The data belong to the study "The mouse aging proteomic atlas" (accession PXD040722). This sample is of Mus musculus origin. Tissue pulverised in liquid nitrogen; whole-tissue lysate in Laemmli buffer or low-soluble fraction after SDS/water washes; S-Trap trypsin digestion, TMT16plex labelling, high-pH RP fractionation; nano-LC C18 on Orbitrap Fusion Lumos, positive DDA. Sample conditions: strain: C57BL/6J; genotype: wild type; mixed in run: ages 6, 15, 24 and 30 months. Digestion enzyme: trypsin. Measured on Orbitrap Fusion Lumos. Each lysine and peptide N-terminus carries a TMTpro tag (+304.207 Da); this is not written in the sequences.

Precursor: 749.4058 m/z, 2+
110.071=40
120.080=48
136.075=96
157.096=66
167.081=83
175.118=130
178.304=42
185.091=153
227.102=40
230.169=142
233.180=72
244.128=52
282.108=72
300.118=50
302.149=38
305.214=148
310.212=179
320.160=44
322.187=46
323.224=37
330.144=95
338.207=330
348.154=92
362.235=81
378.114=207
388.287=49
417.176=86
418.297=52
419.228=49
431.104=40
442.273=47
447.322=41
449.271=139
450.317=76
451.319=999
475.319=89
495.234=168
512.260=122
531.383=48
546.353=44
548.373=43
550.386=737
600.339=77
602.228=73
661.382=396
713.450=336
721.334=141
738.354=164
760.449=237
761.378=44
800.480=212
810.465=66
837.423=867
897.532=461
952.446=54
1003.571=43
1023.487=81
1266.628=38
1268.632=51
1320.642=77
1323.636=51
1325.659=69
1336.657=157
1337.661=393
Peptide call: GIADVPEW[Trp->Kynurenin]FR
Probability correct: 0.90
PTMs: oxidation to kynurenine on W8
Chemical formula: C63[13C]7H105N15[15N]2O19
Matched intensity: 32%
Cleavages seen: 8 of 9
Taxon: Mus musculus
Neutral mass: 1496.797 Da
Peak identities: 120.080 is Imm-F, 175.118 is y1, 305.214 is whole tag, 322.187 is y2, 362.235 is b1, 417.176 is internal PEW[Trp->Kynurenin], 447.322 is a2, 475.319 is b2, 495.234 is y3-NH3, 512.260 is y3, 546.353 is b3, 661.382 is b4, 721.334 is y5-NH3, 738.354 is y5, 760.449 is b5, 837.423 is y6, 952.446 is y7, 1023.487 is y8